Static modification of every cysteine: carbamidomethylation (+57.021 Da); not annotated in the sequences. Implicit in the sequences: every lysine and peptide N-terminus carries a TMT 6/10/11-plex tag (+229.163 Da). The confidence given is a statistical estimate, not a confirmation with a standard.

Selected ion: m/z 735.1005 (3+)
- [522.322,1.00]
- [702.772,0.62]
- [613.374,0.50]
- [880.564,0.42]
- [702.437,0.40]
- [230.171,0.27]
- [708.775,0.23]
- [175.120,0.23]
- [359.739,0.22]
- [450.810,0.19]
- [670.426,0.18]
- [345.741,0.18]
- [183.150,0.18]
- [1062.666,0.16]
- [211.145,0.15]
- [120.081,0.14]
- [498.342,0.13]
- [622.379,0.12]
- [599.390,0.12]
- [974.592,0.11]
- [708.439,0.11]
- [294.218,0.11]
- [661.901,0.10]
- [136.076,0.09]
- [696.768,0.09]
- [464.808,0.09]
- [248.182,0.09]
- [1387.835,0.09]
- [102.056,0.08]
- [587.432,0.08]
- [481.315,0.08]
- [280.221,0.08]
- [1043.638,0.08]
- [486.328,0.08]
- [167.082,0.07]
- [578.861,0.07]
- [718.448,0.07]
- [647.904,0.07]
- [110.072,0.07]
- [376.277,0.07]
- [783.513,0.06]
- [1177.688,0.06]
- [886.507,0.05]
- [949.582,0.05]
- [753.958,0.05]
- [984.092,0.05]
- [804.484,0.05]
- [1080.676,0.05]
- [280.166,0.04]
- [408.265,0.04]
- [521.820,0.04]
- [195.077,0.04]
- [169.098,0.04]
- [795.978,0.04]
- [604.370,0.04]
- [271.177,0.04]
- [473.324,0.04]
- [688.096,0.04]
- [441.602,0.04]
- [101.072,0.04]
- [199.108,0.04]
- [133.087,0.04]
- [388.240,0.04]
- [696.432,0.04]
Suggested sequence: KMPLDLS(+79.97)PLATPIIR - secure, 99%
Modified residues: phosphorylation on S7
Elemental formula: C92[13C]8H174N21[15N]2O27PS
Explained intensity: 69%
Observed mass: 2202.280 Da
Peak identities: [(522.322, "b5^2+"), (702.772, "parent-98^3+ M+1"), (613.374, "b7-98^2+"), (880.564, "y8"), (702.437, "parent-98^3+"), (230.171, "tag ion"), (175.120, "y1"), (359.739, "b2^2+"), (670.426, "y6"), (183.150, "int PL-28"), (1062.666, "y10-98"), (211.145, "int PL"), (498.342, "y4"), (599.390, "y5"), (294.218, "b1^2+"), (661.901, "b8-98^2+"), (464.808, "b4^2+"), (1387.835, "y13-98"), (587.432, "b1"), (481.315, "y4-17"), (1043.638, "b5"), (578.861, "b6^2+"), (718.448, "b9-98^2+"), (783.513, "y7"), (1177.688, "y11-98"), (949.582, "y9-98"), (753.958, "b10-98^2+"), (804.484, "b11-98^2+"), (408.265, "b3^2+"), (271.177, "y2-17"), (199.108, "int TP")]

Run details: The material is from Mus musculus. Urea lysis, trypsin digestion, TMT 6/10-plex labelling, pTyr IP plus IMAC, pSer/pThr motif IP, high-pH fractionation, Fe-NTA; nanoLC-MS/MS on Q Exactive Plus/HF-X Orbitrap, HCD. Sample conditions: method: TMT labelled, phosphopeptide enrichment, LC-MS/MS. Digestion enzyme: trypsin. Dissociation method: HCD.